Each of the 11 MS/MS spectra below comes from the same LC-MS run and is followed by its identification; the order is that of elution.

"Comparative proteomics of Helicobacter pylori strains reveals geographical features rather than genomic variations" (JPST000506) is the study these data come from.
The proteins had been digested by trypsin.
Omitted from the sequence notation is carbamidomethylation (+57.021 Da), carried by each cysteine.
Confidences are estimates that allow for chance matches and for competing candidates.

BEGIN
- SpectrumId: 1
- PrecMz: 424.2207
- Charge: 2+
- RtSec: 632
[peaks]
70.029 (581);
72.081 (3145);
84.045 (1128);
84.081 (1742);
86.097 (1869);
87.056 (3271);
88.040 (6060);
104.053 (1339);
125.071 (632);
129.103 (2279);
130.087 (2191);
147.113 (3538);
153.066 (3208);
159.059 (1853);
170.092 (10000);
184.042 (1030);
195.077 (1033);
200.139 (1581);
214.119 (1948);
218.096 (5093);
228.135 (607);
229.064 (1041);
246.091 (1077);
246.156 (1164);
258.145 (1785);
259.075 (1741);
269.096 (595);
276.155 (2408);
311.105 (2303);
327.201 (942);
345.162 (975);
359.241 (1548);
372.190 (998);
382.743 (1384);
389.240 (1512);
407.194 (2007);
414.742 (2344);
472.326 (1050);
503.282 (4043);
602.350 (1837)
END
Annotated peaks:
- imm(V), 72.081
- imm(E-H2O), 84.045
- imm(K-NH3), 84.081
- imm(L/I), 86.097
- a1, 87.056
- imm(M), 104.053
- y1-H2O, 129.103
- y1-NH3, 130.087
- y1, 147.113
- int(NL-CO), 200.139
- int(VN), 214.119
- a2, 218.096
- int(NL), 228.135
- b2-NH3, 229.064
- b2, 246.091
- y2-H2O, 258.145
- y2, 276.155
- int(VNL), 327.201
- b3, 345.162
- y3, 389.240
- y4, 503.282
- y5, 602.350
Leading candidate: NMVNLEK
ID confidence: very high, 99%
Mods: none
Calculated monoisotopic mass: 846.4269 Da
Precursor neutral mass: 846.427 Da
Order taken from the database: N1-M2

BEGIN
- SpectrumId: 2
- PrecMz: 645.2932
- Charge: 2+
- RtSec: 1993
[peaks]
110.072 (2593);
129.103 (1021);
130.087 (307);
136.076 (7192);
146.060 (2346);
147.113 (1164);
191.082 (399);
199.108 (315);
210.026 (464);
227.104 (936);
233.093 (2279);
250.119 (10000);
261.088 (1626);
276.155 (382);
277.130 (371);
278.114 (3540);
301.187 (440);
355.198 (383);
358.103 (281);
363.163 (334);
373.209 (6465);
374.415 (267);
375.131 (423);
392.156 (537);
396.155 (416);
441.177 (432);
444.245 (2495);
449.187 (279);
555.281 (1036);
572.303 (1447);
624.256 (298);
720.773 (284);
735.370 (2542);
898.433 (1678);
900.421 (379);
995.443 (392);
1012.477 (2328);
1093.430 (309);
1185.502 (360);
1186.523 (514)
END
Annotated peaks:
- y1-H2O, 129.103
- y1-NH3, 130.087
- imm(Y), 136.076
- y1, 147.113
- int(PE-CO), 199.108
- int(PE), 227.104
- a2, 250.119
- b2-NH3, 261.088
- y2, 276.155
- b2, 278.114
- y3-H2O, 355.198
- y3, 373.209
- b3-NH3, 375.131
- b3, 392.156
- int(YNY), 441.177
- y4, 444.245
- y5-NH3, 555.281
- y5, 572.303
- y6, 735.370
- y7, 898.433
- y8-NH3, 995.443
- y8, 1012.477
Leading candidate: NYNYYQAPEK
ID confidence: very high, 99%
Mods: none
Calculated monoisotopic mass: 1288.5724 Da
Precursor neutral mass: 1288.572 Da
Order taken from the database: N1-Y2

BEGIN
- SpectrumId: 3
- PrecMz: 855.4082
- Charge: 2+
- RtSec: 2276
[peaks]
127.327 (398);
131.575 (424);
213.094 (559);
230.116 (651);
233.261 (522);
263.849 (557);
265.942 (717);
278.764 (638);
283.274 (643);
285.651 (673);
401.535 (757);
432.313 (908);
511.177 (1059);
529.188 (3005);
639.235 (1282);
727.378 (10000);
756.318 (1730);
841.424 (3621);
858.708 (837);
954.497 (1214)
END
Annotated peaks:
- int(TQ), 230.116
- b5-H2O, 511.177
- b5, 529.188
- b6-H2O, 639.235
- y7, 727.378
- b7, 756.318
- y8, 841.424
- y9, 954.497
Leading candidate: [-17.0265]-QDSNTQVINPPNSGQK
ID confidence: high, 90%
Mods: cyclisation to pyroglutamate on the N-terminus
Calculated monoisotopic mass: 1708.8016 Da
Precursor neutral mass: 1708.802 Da
Order taken from the database: Q1-T5, Q6-V7, P10-K16

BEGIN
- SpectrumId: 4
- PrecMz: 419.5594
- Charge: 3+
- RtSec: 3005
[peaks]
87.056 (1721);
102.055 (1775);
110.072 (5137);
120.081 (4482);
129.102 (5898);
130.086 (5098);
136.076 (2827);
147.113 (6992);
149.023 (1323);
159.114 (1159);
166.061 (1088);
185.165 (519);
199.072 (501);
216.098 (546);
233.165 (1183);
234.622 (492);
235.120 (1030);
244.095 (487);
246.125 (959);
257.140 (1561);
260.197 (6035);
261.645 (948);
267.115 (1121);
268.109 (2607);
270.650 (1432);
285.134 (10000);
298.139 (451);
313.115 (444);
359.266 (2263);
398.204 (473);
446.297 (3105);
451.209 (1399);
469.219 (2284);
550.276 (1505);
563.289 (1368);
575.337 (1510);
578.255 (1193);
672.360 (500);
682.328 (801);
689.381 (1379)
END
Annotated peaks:
- imm(N), 87.056
- imm(E), 102.055
- imm(H), 110.072
- imm(F), 120.081
- y1-H2O, 129.102
- y1-NH3, 130.086
- y1, 147.113
- int(NE-CO), 216.098
- int(HP), 235.120
- int(NE), 244.095
- a2, 257.140
- y2, 260.197
- b2, 285.134
- y3, 359.266
- int(PSVN), 398.204
- y4, 446.297
- b4-H2O, 451.209
- b4, 469.219
- b5-H2O, 550.276
- y5, 575.337
- y6-NH3, 672.360
- b6, 682.328
- y6, 689.381
Leading candidate: FHPSVNESVIK
ID confidence: very high, 99%
Mods: none
Calculated monoisotopic mass: 1255.6561 Da
Precursor neutral mass: 1255.656 Da
Order taken from the database: F1-H2, P3-S4

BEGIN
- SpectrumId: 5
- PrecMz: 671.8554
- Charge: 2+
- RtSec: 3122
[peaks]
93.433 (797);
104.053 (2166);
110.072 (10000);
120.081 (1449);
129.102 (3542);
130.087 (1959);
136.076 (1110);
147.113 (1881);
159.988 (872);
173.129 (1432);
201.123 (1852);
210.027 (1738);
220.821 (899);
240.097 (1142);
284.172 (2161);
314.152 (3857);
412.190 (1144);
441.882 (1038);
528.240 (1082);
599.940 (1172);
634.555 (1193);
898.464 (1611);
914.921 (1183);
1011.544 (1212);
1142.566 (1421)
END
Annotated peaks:
- imm(M), 104.053
- imm(H), 110.072
- y1-H2O, 129.102
- y1-NH3, 130.087
- y1, 147.113
- a2, 173.129
- b2, 201.123
- y2, 284.172
- b3-H2O, 314.152
- y4, 528.240
- y7, 898.464
- y8, 1011.544
Leading candidate: LSMLEIKDEHK
ID confidence: very high, 99%
Mods: none
Calculated monoisotopic mass: 1341.6962 Da
Precursor neutral mass: 1341.696 Da
Order taken from the database: L1-S2, E5-K7, D8-E9

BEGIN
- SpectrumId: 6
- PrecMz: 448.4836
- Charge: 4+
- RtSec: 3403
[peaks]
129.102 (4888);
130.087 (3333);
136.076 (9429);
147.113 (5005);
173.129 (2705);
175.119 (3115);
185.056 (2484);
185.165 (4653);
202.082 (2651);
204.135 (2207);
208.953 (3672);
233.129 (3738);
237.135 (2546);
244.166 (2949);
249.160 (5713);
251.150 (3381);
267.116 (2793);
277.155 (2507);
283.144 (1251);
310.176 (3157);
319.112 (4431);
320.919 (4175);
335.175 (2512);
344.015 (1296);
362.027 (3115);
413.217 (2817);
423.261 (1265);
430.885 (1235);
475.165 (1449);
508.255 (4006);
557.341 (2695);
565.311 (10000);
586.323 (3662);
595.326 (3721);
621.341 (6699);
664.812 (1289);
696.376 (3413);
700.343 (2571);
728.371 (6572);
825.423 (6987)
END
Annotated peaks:
- imm(Y), 136.076
- y1, 175.119
- a2, 185.165
- y7(2+), 413.217
- y5, 565.311
- y11(2+), 664.812
- y6, 728.371
- y7, 825.423
Leading candidate: LVHLHDNHPYGGYLR
ID confidence: high, 90%
Mods: none
Calculated monoisotopic mass: 1789.9012 Da
Precursor neutral mass: 1789.905 Da
Order taken from the database: L1-L4, H5-H8, G11-L14

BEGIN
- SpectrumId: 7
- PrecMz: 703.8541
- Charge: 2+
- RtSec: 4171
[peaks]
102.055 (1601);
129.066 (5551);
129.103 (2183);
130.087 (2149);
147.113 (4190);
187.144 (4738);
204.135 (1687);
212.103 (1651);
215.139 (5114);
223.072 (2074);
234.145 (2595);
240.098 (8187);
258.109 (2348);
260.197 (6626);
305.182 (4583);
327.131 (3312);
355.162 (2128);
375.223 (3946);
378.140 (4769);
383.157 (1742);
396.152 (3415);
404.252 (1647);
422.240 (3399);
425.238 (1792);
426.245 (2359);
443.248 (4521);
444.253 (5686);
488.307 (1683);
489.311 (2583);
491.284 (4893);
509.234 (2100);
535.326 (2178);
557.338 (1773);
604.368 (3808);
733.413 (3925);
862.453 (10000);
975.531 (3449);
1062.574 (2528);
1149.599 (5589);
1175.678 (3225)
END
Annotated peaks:
- a1, 102.055
- y1-H2O, 129.103
- y1-NH3, 130.087
- y1, 147.113
- y2, 234.145
- b2-H2O, 240.098
- b2, 258.109
- y3, 305.182
- b3-H2O, 327.131
- y4, 404.252
- y5, 491.284
- y6, 604.368
- y7, 733.413
- y8, 862.453
- y9, 975.531
- y10, 1062.574
- y11, 1149.599
Leading candidate: EQSSIEEISVASK
ID confidence: very high, 99%
Mods: none
Calculated monoisotopic mass: 1405.6937 Da
Precursor neutral mass: 1405.694 Da
Order taken from the database: E1-Q2

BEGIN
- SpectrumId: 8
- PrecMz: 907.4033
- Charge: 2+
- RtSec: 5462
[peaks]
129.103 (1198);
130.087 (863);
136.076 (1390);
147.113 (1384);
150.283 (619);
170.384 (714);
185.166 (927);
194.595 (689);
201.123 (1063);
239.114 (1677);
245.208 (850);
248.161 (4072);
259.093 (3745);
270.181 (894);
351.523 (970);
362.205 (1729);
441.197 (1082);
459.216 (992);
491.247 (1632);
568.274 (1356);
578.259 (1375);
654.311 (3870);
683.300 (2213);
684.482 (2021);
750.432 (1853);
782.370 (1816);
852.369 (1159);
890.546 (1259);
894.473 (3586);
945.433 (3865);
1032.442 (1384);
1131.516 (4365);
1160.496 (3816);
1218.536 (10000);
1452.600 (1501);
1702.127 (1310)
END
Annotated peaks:
- y1-H2O, 129.103
- y1-NH3, 130.087
- imm(Y), 136.076
- y1, 147.113
- int(VT), 201.123
- int(TH), 239.114
- y2, 248.161
- b2, 259.093
- y3, 362.205
- b4-H2O, 441.197
- y4, 491.247
- b5-H2O, 578.259
- y5, 654.311
- b6, 683.300
- y6, 782.370
- y7, 945.433
- b8, 1032.442
- y8, 1131.516
- b9, 1160.496
- y9, 1218.536
- b11, 1452.600
Leading candidate: EEVTHSWYQYENTK
ID confidence: very high, 99%
Mods: none
Calculated monoisotopic mass: 1812.7955 Da
Precursor neutral mass: 1812.792 Da
Order taken from the database: V3-H5

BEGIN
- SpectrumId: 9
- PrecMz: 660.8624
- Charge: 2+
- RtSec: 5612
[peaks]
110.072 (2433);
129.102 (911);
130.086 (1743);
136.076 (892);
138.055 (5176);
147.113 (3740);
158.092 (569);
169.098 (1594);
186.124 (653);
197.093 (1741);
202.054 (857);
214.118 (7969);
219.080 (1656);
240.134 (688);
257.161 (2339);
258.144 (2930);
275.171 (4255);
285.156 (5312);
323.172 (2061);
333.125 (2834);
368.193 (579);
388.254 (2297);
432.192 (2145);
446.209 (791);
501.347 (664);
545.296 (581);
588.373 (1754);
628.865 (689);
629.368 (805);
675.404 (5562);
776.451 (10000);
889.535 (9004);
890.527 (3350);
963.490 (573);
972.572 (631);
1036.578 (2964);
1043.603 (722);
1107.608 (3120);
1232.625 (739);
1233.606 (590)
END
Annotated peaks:
- y1-H2O, 129.102
- y1-NH3, 130.086
- y1, 147.113
- a2, 186.124
- b2-NH3, 197.093
- b2, 214.118
- int(AM[+15.9949]), 219.080
- a3, 257.161
- y2-NH3, 258.144
- y2, 275.171
- b3, 285.156
- int(NAM[+15.9949]), 333.125
- b4-CH4SO, 368.193
- y3, 388.254
- b4, 432.192
- int(NAM[+15.9949]L), 446.209
- y5, 588.373
- parent-CH4SO(2+), 628.865
- parent-CH4SO(2+) M+1, 629.368
- y6, 675.404
- y7, 776.451
- y8, 889.535
- y9-CH4SO, 972.572
- y9, 1036.578
- y10-CH4SO, 1043.603
- y10, 1107.608
Leading candidate: VNAM[+15.9949]LTSSLIQK
ID confidence: very high, 99%
Mods: oxidation on M4
Calculated monoisotopic mass: 1319.7119 Da
Precursor neutral mass: 1319.710 Da
Order taken from the database: V1-N2, S8-L9

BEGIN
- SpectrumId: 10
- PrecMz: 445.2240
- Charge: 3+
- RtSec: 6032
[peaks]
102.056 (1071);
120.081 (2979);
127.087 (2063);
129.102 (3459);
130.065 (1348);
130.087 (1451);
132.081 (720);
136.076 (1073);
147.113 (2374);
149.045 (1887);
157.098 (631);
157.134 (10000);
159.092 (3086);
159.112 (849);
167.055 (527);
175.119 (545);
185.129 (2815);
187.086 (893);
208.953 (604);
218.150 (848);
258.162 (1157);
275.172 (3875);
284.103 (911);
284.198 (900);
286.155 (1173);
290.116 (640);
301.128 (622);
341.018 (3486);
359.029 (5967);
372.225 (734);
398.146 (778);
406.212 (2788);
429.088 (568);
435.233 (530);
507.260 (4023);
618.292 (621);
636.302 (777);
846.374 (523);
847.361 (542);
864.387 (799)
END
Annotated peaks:
- imm(E), 102.056
- y1-H2O, 129.102
- y1-NH3, 130.087
- y1, 147.113
- a2, 157.134
- imm(W), 159.092
- b2, 185.129
- y2, 218.150
- int(VW-CO), 258.162
- y3, 275.172
- b3, 284.198
- int(VW), 286.155
- int(TMG), 290.116
- int(WN), 301.128
- y4, 406.212
- y5, 507.260
- y6-H2O, 618.292
- y6, 636.302
- y8-H2O, 846.374
- y8-NH3, 847.361
- y8, 864.387
Leading candidate: AIVWNNETMGAK
ID confidence: very high, 99%
Mods: none
Calculated monoisotopic mass: 1332.6496 Da
Precursor neutral mass: 1332.650 Da
Order taken from the database: A1-I2

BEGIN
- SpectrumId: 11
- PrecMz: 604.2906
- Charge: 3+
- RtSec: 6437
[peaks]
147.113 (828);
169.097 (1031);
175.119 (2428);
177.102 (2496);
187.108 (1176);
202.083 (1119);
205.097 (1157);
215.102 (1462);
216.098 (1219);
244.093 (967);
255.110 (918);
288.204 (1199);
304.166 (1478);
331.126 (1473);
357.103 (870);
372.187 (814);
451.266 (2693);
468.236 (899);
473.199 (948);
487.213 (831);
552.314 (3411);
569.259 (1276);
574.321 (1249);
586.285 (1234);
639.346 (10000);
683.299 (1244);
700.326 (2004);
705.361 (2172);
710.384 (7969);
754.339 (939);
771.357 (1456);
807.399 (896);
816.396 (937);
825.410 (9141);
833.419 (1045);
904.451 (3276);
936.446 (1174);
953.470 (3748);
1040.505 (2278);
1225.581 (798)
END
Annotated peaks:
- y1, 175.119
- a2, 187.108
- int(NS), 202.083
- b2, 215.102
- int(SQ), 216.098
- int(QD), 244.093
- y2, 288.204
- int(SQD), 331.126
- int(NSGL), 372.187
- y3, 451.266
- y8-H2O(2+), 468.236
- b5, 473.199
- y4, 552.314
- b6-NH3, 569.259
- b6, 586.285
- y5, 639.346
- b7-NH3, 683.299
- b7, 700.326
- y6, 710.384
- b8-NH3, 754.339
- b8, 771.357
- y7-H2O, 807.399
- y7, 825.410
- y8-NH3, 936.446
- y8, 953.470
- y9, 1040.505
- y11, 1225.581
Leading candidate: VDNSGLNASQDASTYIR
ID confidence: very high, 99%
Mods: none
Calculated monoisotopic mass: 1809.8493 Da
Precursor neutral mass: 1809.850 Da
Order taken from the database: V1-D2, N3-G5
Probably mixed in: GFVAQMGGEAIK (2+, m/z 604.31): y1 147.113, b2 205.097, b3 304.166, y6 574.321, y7 705.361, y8 833.419, y9 904.451